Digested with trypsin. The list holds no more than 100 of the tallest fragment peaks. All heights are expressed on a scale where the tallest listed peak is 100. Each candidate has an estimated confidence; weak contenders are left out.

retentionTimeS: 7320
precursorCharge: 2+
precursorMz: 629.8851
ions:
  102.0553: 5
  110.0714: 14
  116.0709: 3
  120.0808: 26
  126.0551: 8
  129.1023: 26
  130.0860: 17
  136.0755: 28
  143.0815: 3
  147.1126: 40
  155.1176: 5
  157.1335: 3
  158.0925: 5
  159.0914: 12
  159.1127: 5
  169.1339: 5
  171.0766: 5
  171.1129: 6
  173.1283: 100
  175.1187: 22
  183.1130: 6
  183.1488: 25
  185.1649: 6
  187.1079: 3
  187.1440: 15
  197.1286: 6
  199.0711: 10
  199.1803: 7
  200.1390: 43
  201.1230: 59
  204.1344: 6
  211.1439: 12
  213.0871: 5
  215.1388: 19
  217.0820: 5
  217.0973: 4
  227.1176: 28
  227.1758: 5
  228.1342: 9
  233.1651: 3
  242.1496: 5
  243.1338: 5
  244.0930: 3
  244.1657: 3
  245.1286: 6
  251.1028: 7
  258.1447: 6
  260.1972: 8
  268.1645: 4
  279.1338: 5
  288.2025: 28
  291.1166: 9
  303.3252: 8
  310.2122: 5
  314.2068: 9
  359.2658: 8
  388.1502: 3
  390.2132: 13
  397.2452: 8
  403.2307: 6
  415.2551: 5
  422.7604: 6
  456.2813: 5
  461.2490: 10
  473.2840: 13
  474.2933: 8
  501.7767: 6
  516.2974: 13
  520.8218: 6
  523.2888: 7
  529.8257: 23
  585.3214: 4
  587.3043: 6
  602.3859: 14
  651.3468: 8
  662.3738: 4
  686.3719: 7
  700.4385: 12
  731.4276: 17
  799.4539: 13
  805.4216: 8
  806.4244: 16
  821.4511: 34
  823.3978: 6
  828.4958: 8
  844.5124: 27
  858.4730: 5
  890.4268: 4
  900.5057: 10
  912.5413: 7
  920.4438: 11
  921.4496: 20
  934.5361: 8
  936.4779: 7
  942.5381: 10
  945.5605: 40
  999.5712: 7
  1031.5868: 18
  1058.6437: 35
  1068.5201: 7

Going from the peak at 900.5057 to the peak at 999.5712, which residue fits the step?
The gap comes to 99.0655. The residue that fits is valine (V), residue mass 99.0684.

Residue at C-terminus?
The residue is lysine (K).

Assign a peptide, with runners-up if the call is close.
* SIITLEKDVLK, probability 0.99

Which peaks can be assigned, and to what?
147.11 y1 | 260.20 y2 | 359.27 y3 | 474.29 y4 | 602.39 y5 | 731.43 y6 | 844.51 y7 | 422.76 y7^2 | 945.56 y8 | 473.28 y8^2 | 1058.64 y9 | 529.83 y9^2 | 201.12 b2 | 314.21 b3 | 415.26 b4 | 900.51 b8 | 999.57 b9 | 129.10 y1-H2O | 130.09 y1-NH3 | 456.28 y4-H2O | 520.82 y9-H2O^2 | 183.11 b2-H2O | 397.25 b4-H2O | 173.13 a2 | 102.06 immonium E

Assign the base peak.
The m/z 173.1283 peak is a2, meaning the first 2 residues (SI), charge 1+, minus CO.

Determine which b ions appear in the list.
b2, b3, b4, b8 and b9.

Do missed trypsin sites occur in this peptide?
1, located after K7.